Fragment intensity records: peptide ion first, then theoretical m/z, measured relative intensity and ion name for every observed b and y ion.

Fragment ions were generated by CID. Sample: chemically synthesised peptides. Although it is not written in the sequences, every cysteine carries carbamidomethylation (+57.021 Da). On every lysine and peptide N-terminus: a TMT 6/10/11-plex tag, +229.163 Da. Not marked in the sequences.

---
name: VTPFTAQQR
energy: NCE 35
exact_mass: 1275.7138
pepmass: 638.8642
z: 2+
mz_array: [303.178,329.239,375.698,424.225,430.286,431.236,474.749,502.273,603.321,674.407,750.389,775.455,846.492,847.442,948.490,974.551,1102.609]
intensity_array: [16,4,4,7,59,14,3,8,9,4,2,31,32,100,9,26,41]
ann: ["y2","b1","y6^2","y7^2","b2","y3","y8^2","y4","y5","b4","y6","b5","b6","y7","y8","b7","b8"]

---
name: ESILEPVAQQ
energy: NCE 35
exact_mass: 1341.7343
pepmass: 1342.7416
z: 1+
mz_array: [446.245,542.293,559.329,671.336,672.413,784.420,801.456,898.508,984.536,997.577,1068.614,1196.672]
intensity_array: [8,7,16,2,27,1,100,9,1,33,31,51]
ann: ["b2","y5","b3","y6","b4","y7","b5","b6","y9","b7","b8","b9"]

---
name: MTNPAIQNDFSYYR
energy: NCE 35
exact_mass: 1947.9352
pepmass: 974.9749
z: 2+
mz_array: [338.182,361.211,462.258,501.246,546.741,576.301,588.278,603.283,673.354,687.328,735.346,744.391,850.373,857.475,964.416,985.534,1092.474,1099.577,1205.559,1214.604,1276.596,1361.672,1373.648,1448.704,1487.691,1588.739,1611.767,1774.831]
intensity_array: [1,14,10,4,1,43,25,2,13,6,100,25,9,40,11,11,29,3,14,74,7,9,80,4,16,27,4,11]
ann: ["y2","b1","b2","y3","y8^2","b3","y4","y9^2","b4","y11^2","y5","b5","y6","b6","y7","b7","y8","b8","y9","b9","y10","b10","y11","b11","y12","y13","b12","b13"]

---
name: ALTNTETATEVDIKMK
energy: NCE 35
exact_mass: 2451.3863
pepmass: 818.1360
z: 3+
mz_array: [301.207,376.276,414.291,432.791,489.333,507.316,515.339,546.846,596.380,629.382,660.902,711.426,730.430,746.944,797.468,859.472,861.989,864.574,912.513,960.520,969.535,973.546,977.658,1020.058,1031.557,1039.066,1076.600,1092.685,1132.605,1191.754,1261.647,1320.796,1360.716,1421.844,1475.743,1492.881,1593.929]
intensity_array: [13,34,13,8,100,22,9,12,19,12,9,19,14,19,79,17,9,19,13,16,13,27,18,26,14,12,17,18,9,9,9,4,3,6,26,1,1]
ann: ["b1","y1","b2","y3^2","y4^2","y2","b3","y5^2","y6^2","b4","y7^2","y8^2","b5","y9^2","y10^2","b6","y11^2","y3","y12^2","b7","y13^2","b14^2","y4","y14^2","b8","b15^2","y15^2","y5","b9","y6","b10","y7","b11","y8","b12","y9","y10"]

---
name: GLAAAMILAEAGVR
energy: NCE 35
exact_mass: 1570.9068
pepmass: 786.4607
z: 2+
mz_array: [287.192,331.209,400.276,402.246,471.313,531.289,542.350,602.326,613.387,715.410,744.428,828.494,857.512,959.534,970.596,1030.571,1041.633,1101.609,1170.675,1172.646,1241.713,1285.730,1298.734,1397.802]
intensity_array: [23,3,50,63,59,8,59,20,75,36,100,40,93,63,60,85,43,84,60,99,14,22,15,10]
ann: ["b1","y3","b2","y4","b3","y5","b4","y6","b5","y7","b6","y8","b7","y9","b8","y10","b9","y11","b10","y12","b11","y13","b12","b13"]

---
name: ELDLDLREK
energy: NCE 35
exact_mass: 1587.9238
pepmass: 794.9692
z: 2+
mz_array: [359.213,376.276,387.755,472.297,501.811,505.318,542.814,559.324,587.324,607.335,615.866,661.419,700.408,774.503,815.435,889.530,928.519,1002.615,1084.620,1117.641,1213.663,1230.725]
intensity_array: [5,7,13,4,12,3,2,2,35,3,18,2,4,100,72,8,1,23,2,4,4,4]
ann: ["b1","y1","y4^2","b2","y6^2","y2","b7^2","y7^2","b3","b8^2","y8^2","y3","b4","y4","b5","y5","b6","y6","b7","y7","b8","y8"]

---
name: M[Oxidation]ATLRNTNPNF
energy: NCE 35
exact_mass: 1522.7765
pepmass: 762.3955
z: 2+
mz_array: [377.182,574.308,679.856,1147.585]
intensity_array: [25,25,100,50]
ann: ["y3","b8^2","b10^2","y10"]

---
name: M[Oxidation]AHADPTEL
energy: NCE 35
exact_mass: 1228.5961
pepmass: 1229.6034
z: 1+
mz_array: [377.206,585.302,656.339,771.366,782.368,853.405,969.466,1098.509]
intensity_array: [1,6,9,100,5,8,4,23]
ann: ["b1","b3","b4","b5","y7","y8","b7","b8"]